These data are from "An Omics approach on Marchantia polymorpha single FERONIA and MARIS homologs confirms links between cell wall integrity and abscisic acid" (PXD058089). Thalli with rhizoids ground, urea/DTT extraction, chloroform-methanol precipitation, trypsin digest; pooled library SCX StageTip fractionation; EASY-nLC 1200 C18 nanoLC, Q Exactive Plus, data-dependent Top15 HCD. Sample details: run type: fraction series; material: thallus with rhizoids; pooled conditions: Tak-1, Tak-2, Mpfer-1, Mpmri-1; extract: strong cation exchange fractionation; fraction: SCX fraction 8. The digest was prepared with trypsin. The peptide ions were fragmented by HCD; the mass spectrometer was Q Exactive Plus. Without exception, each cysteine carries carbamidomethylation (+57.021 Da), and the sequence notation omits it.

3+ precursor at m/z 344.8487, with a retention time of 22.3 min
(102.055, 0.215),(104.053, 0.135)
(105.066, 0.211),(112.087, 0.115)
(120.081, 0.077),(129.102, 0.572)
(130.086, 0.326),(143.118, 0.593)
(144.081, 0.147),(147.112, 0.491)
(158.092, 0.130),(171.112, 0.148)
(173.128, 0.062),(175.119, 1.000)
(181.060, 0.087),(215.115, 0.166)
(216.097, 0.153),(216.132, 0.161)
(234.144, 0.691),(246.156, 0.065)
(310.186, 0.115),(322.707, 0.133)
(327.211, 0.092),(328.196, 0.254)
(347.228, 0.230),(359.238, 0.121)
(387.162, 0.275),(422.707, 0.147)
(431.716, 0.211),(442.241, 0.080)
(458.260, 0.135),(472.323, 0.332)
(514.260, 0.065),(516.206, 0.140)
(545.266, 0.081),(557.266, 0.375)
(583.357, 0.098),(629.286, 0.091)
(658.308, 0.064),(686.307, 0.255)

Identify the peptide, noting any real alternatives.
- GLRDDELSK, almost certain

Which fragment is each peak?
102.055 Imm-E, 112.087 Imm-R-NH3, 129.102 y1-H2O, 130.086 y1-NH3, 143.118 a2, 147.112 y1, 171.112 b2, 216.132 y2-H2O, 234.144 y2, 310.186 b3-NH3, 327.211 b3, 347.228 y3, 387.162 RDD internal, 422.707 y7-H2O^2, 431.716 y7^2, 442.241 b4, 458.260 y4-H2O, 516.206 RDDE internal, 557.266 b5, 686.307 b6

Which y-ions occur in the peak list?
y1, y2, y3 and y7.

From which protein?
Metal-dependent protein hydrolase (Mp_1g19390, A0AAF6ARW0), residues 351 to 359; the same sequence is also encoded elsewhere (other genes: 1).

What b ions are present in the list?
b2, b3, b4, b5 and b6.

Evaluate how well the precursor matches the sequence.
With a calculated m/z of 344.8489, the error comes to -0.5 ppm.